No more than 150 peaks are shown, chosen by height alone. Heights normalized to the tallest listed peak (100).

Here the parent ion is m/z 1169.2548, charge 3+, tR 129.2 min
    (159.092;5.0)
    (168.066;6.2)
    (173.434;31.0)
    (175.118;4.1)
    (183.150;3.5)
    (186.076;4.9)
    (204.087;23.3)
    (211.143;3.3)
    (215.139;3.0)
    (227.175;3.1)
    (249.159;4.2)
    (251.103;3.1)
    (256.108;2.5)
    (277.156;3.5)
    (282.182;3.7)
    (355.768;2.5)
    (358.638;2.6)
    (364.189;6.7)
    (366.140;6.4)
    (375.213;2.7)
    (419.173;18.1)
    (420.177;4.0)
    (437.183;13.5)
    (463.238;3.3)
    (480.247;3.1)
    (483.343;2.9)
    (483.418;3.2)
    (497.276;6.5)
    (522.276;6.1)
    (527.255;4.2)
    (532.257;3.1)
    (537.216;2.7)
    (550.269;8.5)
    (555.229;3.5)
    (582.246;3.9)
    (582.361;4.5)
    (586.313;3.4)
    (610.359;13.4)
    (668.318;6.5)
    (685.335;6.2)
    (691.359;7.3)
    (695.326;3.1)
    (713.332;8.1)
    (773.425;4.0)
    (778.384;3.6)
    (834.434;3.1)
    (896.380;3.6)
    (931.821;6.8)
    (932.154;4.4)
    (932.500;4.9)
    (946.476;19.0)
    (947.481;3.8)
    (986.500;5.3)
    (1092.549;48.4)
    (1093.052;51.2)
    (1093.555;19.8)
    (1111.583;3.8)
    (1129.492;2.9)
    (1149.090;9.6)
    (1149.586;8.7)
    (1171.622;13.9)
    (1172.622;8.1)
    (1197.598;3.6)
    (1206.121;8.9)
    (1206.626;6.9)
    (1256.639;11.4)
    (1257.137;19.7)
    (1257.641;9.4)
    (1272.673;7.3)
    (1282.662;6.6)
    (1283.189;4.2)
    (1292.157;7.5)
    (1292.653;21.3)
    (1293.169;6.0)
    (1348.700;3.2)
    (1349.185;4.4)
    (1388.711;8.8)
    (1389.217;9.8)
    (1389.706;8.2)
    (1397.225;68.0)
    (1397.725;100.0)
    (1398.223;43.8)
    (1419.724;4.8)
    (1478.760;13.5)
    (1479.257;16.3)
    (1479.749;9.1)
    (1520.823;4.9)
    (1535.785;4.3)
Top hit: WSYLYPLATNIPNTGFFTFTPKPASPQYQR
Conf.: confident, 99%
Mods: none | Molecular formula: C168H237N39O44 | Error: -2.3 ppm | Cleavages seen: 17 of 29 | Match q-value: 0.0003 | Protein: Sushi domain-containing protein 2 (Susd2, Q9DBX3) | Protein positions: 211-240 | Organism: Mus musculus | Observed mass: 3504.743 Da | Residues whose order the peaks leave open: W1-Y3, N13-F16, F17-F19, P21-K22, P23-A24, P26-Q29
Interpreted peaks: W immonium = 159.092; y1+ = 175.118; PL-CO internal = 183.150; PL internal = 211.143; YL-CO internal = 249.159; SY internal = 251.103; b2-H2O+ = 256.108; YL internal = 277.156; PLA internal = 282.182; SYL internal = 364.189; b3-H2O+ = 419.173; b3-H2O+ isotope = 420.177; b3+ = 437.183; PLATN internal = 497.276; a4+ = 522.276; SYLY internal = 527.255; b4-H2O+ = 532.257; b4+ = 550.269; y10++ = 586.313; PLATNI internal = 610.359; a5+ = 685.335; y5+ = 691.359; b5-H2O+ = 695.326; b5+ = 713.332; y6+ = 778.384; y14++ = 834.434; y8+ = 946.476; y8+ isotope = 947.481; y19++ = 1092.549; y19++ isotope = 1093.052; y19++ 2nd isotope = 1093.555; y20++ = 1149.090; y20++ isotope = 1149.586; y10+ = 1171.622; y10+ isotope = 1172.622; y21-NH3++ = 1197.598; y21++ = 1206.121; y21++ isotope = 1206.626; y22++ = 1256.639; y22++ isotope = 1257.137; y22++ 2nd isotope = 1257.641; y11+ = 1272.673; y23++ = 1292.157; y23++ isotope = 1292.653; y23++ 2nd isotope = 1293.169; y24++ = 1348.700; y24++ isotope = 1349.185; y25-NH3++ = 1388.711; y25-NH3++ isotope = 1389.217; y25-NH3++ 2nd isotope = 1389.706; y25++ = 1397.225; y25++ isotope = 1397.725; y25++ 2nd isotope = 1398.223; b12+ = 1419.724; y26++ = 1478.760; y26++ isotope = 1479.257; y26++ 2nd isotope = 1479.749

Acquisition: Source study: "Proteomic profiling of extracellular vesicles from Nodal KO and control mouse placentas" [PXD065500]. organism=Mus musculus. Sample details: material: placental extracellular vesicles; time: embryonic day 10.5; extract: size exclusion chromatography EVs, gel band. enzyme=trypsin. Source instrument: Orbitrap Fusion.